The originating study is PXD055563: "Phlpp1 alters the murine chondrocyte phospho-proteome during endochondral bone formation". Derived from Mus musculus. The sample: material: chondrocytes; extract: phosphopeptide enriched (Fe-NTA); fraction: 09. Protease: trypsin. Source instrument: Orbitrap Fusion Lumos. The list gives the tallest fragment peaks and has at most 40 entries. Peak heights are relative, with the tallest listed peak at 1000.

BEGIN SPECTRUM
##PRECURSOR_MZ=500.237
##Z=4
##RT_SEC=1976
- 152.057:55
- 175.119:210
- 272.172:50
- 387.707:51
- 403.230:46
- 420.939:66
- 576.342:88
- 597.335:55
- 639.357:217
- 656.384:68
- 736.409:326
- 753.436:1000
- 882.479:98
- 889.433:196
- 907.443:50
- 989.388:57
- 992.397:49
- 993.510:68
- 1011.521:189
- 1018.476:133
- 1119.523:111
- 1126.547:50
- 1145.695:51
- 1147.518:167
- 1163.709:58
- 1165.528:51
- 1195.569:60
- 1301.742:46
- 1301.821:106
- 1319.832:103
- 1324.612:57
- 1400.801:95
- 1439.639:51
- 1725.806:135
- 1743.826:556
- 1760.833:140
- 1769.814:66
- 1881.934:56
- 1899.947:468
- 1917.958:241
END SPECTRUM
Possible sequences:
1) [TMTpro]-RDES[Phospho]DEEPPRVER - 99%
Calculated mass: 1996.9176 Da | Intensity explained: 54% | Bonds covered: 8 of 12 | Precursor neutral mass: 1996.919 Da | Order taken from the database: R1-D2, E3-S4, P9-R10, V11-E12
Marked peaks: y1 175.119 | y3 403.230 | y5 656.384 | y6 753.436 | y7 882.479 | y8 1011.521 | y9 1126.547 | b2 576.342 | y5-17 639.357 | y6-17 736.409 | y8-18 993.510 | y10-98 1195.569 | y11-98 1324.612 | y12-98 1439.639 | b4-98^2+ 387.707 | b5-98 889.433 | b6-98 1018.476 | b7-98 1147.518